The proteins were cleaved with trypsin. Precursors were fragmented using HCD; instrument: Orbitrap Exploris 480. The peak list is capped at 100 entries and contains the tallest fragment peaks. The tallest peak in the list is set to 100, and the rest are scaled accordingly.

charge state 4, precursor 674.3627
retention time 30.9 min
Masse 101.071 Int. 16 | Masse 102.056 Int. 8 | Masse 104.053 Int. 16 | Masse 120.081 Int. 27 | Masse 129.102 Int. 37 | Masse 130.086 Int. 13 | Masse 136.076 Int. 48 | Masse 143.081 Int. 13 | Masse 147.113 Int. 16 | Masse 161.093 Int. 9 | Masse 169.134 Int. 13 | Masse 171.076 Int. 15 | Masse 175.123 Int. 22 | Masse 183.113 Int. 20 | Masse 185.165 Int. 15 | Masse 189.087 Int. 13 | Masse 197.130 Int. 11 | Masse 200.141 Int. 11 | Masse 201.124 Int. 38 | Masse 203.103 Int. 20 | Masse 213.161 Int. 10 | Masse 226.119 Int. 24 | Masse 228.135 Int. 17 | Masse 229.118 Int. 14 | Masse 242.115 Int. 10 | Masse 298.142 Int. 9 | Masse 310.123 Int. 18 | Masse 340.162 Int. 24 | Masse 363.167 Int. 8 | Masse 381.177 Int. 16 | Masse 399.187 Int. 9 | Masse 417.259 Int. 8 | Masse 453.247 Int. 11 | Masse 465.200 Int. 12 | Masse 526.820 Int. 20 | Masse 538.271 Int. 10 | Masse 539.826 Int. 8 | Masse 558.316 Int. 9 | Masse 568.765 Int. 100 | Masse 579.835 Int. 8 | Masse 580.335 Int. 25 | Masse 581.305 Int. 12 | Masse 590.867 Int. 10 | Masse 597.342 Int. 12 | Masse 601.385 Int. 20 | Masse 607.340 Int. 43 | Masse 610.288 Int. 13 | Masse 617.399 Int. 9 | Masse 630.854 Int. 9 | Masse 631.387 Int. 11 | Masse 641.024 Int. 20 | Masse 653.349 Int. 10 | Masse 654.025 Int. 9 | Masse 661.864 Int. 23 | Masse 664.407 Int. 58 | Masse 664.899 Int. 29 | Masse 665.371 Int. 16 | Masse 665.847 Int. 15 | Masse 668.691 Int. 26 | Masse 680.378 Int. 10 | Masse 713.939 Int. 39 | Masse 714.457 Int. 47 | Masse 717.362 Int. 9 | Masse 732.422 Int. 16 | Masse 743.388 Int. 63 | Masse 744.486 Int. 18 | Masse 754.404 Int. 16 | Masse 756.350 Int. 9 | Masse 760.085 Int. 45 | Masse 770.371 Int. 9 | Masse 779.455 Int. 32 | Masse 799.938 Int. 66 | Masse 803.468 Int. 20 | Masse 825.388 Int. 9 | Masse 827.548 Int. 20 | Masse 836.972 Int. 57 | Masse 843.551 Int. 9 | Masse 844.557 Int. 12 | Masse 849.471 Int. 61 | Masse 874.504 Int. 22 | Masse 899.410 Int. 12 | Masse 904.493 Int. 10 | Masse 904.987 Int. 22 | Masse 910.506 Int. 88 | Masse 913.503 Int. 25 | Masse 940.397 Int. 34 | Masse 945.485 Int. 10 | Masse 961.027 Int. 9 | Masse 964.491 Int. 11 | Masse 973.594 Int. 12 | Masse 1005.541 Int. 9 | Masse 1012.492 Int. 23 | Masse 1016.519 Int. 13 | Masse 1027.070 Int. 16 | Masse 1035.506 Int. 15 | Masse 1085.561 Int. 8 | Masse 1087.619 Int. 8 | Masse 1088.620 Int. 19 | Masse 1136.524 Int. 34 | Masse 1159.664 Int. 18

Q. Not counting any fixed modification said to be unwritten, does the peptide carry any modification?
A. No, nothing to report.

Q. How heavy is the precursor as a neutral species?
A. A neutral mass of 2693.422 Da follows from (m/z − 1.00728) × 4.

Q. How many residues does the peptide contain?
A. 23 residues in total.

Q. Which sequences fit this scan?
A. EVSTPQNLQVLYEDNHIIAINKR
Certainty: 0.99
Alternatives: none close

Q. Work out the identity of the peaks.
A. 101.071 (immonium Q), 102.056 (a1), 136.076 (immonium Y), 201.124 (a2), 229.118 (b2), 298.142 (b3-18), 340.162 (int(PQN)), 399.187 (b4-18), 417.259 (y3), 453.247 (int(PQNL)), 539.826 (y9^2+), 581.305 (int(PQNLQ)), 597.342 (y10^2+), 601.385 (y5), 653.349 (y11-17^2+), 661.864 (y11^2+), 680.378 (int(PQNLQV)), 714.457 (y6), 743.388 (y12^2+), 756.350 (b7), 760.085 (y19^3+), 799.938 (y13^2+), 827.548 (y7), 849.471 (y14^2+), 904.493 (y15-18^2+), 904.987 (y15-17^2+), 913.503 (y15^2+), 961.027 (y16-18^2+), 1027.070 (y17^2+)

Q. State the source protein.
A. Pseudouridine synthase (Celly_2674, F0RAC8, Cellulophaga lytica), residues 5 to 27.

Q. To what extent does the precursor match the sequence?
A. Against the calculated m/z of 674.3607, the error is +3.0 ppm.

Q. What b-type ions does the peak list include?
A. b2 and b7.